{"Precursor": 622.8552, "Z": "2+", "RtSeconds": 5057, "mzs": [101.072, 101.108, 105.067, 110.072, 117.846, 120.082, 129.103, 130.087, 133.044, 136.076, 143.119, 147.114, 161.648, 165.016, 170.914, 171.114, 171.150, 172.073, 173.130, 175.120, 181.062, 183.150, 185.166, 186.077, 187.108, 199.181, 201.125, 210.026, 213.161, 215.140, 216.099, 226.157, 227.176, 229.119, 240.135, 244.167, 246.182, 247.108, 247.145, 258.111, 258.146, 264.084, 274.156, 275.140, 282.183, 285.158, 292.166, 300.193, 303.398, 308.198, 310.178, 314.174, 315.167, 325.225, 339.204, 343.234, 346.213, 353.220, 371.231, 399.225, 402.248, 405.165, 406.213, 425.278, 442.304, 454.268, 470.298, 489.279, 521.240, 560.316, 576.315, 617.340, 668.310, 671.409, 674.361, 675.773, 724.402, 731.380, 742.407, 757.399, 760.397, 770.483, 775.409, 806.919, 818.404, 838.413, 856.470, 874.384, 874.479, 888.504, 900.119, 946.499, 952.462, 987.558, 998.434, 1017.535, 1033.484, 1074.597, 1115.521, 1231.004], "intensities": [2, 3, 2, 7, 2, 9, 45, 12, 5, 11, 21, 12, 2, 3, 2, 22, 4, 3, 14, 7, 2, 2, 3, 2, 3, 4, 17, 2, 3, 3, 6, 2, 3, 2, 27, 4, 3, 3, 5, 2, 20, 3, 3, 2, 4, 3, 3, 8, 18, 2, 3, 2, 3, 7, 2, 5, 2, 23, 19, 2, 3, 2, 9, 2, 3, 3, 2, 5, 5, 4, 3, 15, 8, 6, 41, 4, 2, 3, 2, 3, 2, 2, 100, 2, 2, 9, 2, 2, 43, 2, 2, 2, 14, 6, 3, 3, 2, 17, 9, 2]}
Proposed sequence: AVSLVTGGASGLGR
Probability correct: 99%
Mods: none | Formula: C52H93N17O18 | Calculated monoisotopic mass: 1243.6884 Da | Bond coverage: 10 of 13 | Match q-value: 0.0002 | From protein: 3-hydroxyacyl-CoA dehydrogenase type-2 (scu, O18404) | Protein positions: 5-18 | Residues whose order the peaks leave open: A1-V2, G11-G13
Fragment ions: a2 143.119 | b2 171.114 | int(SL-CO) 173.130 | y1 175.120 | int(LV-CO) 185.166 | int(VS) 187.108 | int(SL) 201.125 | int(LV) 213.161 | int(TGG) 216.099 | b3-H2O 240.135 | b3 258.146 | int(VSL-H2O) 282.183 | int(VSL) 300.193 | int(VTGG) 315.167 | a4 343.234 | b4-H2O 353.220 | b4 371.231 | y4 402.248 | a5 442.304 | b5 470.298 | y5 489.279 | y6 560.316 | y7 617.340 | y8 674.361 | y9-H2O 757.399 | y9 775.409 | y10-H2O 856.470 | y10 874.479 | y11 987.558 | y12 1074.597

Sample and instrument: Source species: Drosophila melanogaster. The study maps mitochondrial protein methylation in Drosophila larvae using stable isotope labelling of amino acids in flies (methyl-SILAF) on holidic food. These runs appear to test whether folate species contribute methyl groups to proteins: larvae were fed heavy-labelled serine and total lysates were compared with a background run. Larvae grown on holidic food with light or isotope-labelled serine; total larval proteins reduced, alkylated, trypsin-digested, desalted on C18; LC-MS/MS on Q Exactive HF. The sample was digested using trypsin. Peptide fragmentation: HCD.